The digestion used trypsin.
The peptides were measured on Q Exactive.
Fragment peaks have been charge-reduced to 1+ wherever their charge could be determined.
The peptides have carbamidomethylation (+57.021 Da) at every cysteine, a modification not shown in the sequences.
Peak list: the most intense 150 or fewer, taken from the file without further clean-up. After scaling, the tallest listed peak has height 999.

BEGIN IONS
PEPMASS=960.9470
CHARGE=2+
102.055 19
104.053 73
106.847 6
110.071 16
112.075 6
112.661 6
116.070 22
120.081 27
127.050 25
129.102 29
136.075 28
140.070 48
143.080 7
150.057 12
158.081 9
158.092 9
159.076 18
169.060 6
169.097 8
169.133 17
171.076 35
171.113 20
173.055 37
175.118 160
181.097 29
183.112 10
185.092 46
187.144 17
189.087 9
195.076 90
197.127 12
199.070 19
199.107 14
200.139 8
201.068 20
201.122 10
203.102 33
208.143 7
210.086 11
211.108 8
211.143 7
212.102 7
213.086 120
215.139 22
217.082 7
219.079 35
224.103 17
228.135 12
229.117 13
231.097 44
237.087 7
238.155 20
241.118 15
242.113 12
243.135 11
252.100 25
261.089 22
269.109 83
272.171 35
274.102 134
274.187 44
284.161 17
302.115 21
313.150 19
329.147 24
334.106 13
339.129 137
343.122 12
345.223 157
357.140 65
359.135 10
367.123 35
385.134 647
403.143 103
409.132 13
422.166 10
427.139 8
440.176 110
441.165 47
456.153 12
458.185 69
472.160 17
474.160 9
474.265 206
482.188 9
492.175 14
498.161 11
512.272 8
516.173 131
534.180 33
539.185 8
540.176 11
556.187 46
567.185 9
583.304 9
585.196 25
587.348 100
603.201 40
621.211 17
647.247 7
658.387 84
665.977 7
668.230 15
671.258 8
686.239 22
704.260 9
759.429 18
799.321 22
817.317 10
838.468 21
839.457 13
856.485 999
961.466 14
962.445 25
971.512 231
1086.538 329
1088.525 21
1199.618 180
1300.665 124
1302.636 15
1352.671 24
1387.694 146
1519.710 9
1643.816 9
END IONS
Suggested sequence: ETGDMSTLDDPTAIEAVR - 0.99
Calculated monoisotopic mass: 1919.8782 Da | Matched intensity: 72% | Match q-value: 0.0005 | Precursor neutral mass: 1919.879 Da
Peak identities:
a1: 102.055
imm. M: 104.053
y1-NH3: 158.092
int(TG): 159.076
int(ST-H2O): 171.076
int(AV): 171.113
int(GD): 173.055
y1: 175.118
int(PT-H2O): 181.097
int(TL-CO): 187.144
int(ST): 189.087
int(TL-H2O): 197.127
int(PT): 199.107
int(MS-H2O): 201.068
int(LD-CO): 201.122
a2: 203.102
b2-H2O: 213.086
int(TL): 215.139
int(MS): 219.079
int(LD): 229.117
b2: 231.097
int(TGD): 274.102
y2: 274.187
int(DMS): 334.106
y3: 345.223
b4-H2O: 385.134
b4: 403.143
y4: 474.265
int(PTAIE): 512.272
b5-H2O: 516.173
b5: 534.180
int(PTAIEA): 583.304
y5: 587.348
b6-H2O: 603.201
b6: 621.211
y6: 658.387
b7-H2O: 704.260
y7: 759.429
y8-H2O: 838.468
y8-NH3: 839.457
y8: 856.485
y9: 971.512
y10: 1086.538
y11: 1199.618
y12: 1300.665
y13: 1387.694